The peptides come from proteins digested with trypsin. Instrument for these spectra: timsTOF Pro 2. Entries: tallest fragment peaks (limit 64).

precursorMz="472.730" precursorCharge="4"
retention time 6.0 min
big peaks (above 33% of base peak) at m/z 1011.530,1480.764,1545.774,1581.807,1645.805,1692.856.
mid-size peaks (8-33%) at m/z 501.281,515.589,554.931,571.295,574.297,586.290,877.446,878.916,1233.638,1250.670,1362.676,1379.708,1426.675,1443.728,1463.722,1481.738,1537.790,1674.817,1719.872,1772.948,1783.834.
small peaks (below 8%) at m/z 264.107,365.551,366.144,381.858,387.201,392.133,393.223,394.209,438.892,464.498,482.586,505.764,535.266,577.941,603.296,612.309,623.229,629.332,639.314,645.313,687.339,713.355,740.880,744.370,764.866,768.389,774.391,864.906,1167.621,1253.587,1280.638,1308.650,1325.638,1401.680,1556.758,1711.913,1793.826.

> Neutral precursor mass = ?
1886.891 Da, from (m/z − 1.00728) × 4.

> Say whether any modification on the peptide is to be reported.
Yes, this peptide carries oxidation on M6.

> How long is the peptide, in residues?
15 amino acid residues.

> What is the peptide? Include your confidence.
NQTTEM(ox)RPERQPQTR
How sure: 0.99

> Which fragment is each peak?
y13-CH4SO = 1581.807; y12-CH4SO = 1480.764; y13 = 1645.805; y8 = 1011.530; y10-CH4SO = 1250.670; y11 = 1443.728; y11-CH4SO = 1379.708; y4 = 501.281; y12^3+ = 515.589; y14-NH3^2+ = 878.916; y11-NH3 = 1426.675; y11-H2O^2+ = 713.355; y9 = 1167.621; y5 = 629.332; y10^3+ = 438.892; y5-NH3 = 612.309; y6^2+ = 393.223; y3-NH3 = 387.201

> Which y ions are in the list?
y4, y5, y6, y8, y9, y10, y11, y12 and y13.

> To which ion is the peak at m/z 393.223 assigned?
m/z 393.223 is y6^2+: the last 6 residues (RQPQTR), charge 2+.

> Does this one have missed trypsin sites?
The peptide has 1, after R10.